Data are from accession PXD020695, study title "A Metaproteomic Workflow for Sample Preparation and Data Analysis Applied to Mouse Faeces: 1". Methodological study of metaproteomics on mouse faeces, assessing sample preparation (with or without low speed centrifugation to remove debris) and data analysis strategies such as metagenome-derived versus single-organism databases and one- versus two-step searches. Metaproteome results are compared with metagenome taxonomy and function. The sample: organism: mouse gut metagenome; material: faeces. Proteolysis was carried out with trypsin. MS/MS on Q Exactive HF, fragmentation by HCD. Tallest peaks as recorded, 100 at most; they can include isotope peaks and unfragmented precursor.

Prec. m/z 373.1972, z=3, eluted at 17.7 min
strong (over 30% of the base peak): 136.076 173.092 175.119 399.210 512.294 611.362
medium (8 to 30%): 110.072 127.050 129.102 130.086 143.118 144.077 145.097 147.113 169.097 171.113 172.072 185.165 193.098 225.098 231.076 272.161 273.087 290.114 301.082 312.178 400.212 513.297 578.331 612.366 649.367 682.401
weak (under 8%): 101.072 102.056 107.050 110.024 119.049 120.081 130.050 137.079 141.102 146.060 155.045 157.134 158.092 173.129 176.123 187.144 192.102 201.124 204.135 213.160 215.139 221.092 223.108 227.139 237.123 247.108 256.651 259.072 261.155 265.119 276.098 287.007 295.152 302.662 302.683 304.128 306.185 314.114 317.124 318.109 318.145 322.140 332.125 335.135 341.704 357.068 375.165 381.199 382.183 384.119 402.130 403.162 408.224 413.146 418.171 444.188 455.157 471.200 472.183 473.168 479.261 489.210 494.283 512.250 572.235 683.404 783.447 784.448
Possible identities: {"NGYTAVISHR": "99%"}
Mods: none | Calculated mass: 1116.5676 Da | Precursor error: +1.9 ppm | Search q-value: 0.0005 | Precursor neutral mass: 1116.570 Da | Residues whose order the peaks leave open: N1-G2
Ions assigned: y1 175.119; y2 312.178; y3 399.210; y4 512.294; y4^2+ 256.651; y5 611.362; y5^2+ 306.185; y6 682.401; y6^2+ 341.704; y7 783.447; b2 172.072; b3 335.135; y1-NH3 158.092; y2-NH3 295.152; y3-H2O 381.199; y3-NH3 382.183; y4-H2O 494.283; b2-NH3 155.045; b3-H2O 317.124; b3-NH3 318.109; b4-H2O 418.171; b5-H2O 489.210; a2 144.077; int AV-CO 143.118; int TA-CO 145.097; int AV 171.113; int TA 173.092; int IS-CO 173.129; int VI-CO 185.165; int GY-CO 193.098; int IS 201.124; int VI 213.160; int GY 221.092; int SH 225.098; int YT-CO 237.123; int YT-H2O 247.108; int YT 265.119; int TAV 272.161; int GYT-H2O 304.128; int GYT 322.140; immonium H 110.072; immonium Y 136.076; immonium Y isotope 137.079; y1 isotope 176.123; y3 isotope 400.212; y4 isotope 513.297; y5 isotope 612.366; y6 isotope 683.404; y7 isotope 784.448